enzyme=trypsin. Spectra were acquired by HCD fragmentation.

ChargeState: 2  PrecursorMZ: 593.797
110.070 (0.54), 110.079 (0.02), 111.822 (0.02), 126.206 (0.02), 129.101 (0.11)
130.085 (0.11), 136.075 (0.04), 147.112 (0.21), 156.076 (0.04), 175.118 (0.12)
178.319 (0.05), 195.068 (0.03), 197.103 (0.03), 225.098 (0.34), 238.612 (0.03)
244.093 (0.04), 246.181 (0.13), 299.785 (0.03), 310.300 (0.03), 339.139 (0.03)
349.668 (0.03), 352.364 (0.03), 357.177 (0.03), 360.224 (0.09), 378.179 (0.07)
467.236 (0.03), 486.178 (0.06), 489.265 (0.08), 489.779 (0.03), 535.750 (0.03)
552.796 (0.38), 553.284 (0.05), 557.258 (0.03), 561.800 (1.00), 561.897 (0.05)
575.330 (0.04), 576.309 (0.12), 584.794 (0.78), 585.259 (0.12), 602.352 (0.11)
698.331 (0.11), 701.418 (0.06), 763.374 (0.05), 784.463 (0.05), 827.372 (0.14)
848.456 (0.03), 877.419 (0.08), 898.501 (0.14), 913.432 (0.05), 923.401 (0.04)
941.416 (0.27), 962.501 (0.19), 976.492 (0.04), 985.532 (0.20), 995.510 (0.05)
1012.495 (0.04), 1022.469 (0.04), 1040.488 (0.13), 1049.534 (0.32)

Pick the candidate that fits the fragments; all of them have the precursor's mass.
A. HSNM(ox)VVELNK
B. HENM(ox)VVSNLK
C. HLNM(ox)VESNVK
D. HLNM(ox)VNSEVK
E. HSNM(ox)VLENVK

E, peptide HSNM(ox)VLENVK. How many b and y ions does each candidate match? 10 for A, 3 for B, 8 for C, 6 for D and 17 for E.

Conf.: confident
Peak identities:
| m/z | ion |
|---|---|
| 561.80 | precursor-CH4SO 2+ |
| 584.79 | precursor-H2O 2+ |
| 110.07 | imm(H) |
| 225.10 | b2 |
| 1049.53 | y9 |
| 941.42 | b8 |
| 147.11 | y1 |
| 985.53 | y9-CH4SO |
| 962.50 | y8 |
| 827.37 | b7 |
| 898.50 | y8-CH4SO |
| 246.18 | y2 |
| 1040.49 | b9 |
| 130.09 | y1-NH3 |
| 129.10 | y1-H2O |
| 698.33 | b6 |
| 602.35 | y5 |
| 360.22 | y3 |
| 489.27 | y4 |
| 877.42 | b8-CH4SO |
| 486.18 | b4 |
| 701.42 | y6 |
| 763.37 | b7-CH4SO |
| 1012.50 | a9 |
| 976.49 | b9-CH4SO |
| 244.09 | internal EN |
| 1022.47 | b9-H2O |
| 923.40 | b8-H2O |
| 357.18 | internal LEN |
| 339.14 | b3 |
| 349.67 | b6 2+ |
| 848.46 | y7 |
| 197.10 | a2 |